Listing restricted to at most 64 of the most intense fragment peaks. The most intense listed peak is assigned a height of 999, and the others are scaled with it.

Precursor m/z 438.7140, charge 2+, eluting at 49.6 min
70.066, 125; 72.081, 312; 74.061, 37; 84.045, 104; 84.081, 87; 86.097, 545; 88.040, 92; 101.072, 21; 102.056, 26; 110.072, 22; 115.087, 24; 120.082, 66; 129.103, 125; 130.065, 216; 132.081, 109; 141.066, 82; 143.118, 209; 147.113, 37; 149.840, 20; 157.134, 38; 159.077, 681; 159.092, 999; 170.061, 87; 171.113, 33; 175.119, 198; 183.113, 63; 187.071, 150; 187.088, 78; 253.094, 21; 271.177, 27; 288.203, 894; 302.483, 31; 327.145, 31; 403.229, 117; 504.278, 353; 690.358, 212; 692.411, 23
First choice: DAWTDLR [0.99]
Calculated monoisotopic mass: 875.4137 Da
Mass error: -0.3 ppm
Matched intensity: 68%
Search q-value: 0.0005
Measured neutral mass: 875.413 Da
Residues whose order the peaks leave open: D1-A2
Peak annotations: 74.061 = immonium T; 86.097 = immonium L/I; 88.040 = a(1); 159.077 = a(2); 159.092 = immonium W; 175.119 = y(1); 187.071 = b(2); 271.177 = y(2)-NH3; 288.203 = y(2); 403.229 = y(3); 504.278 = y(4); 690.358 = y(5)

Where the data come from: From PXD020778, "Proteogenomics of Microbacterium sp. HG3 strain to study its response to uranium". Source organism: Microbacterium sp. Sample details: strain: HG3. Proteins were proteolysed with trypsin. Mass spectrometer: Q Exactive HF.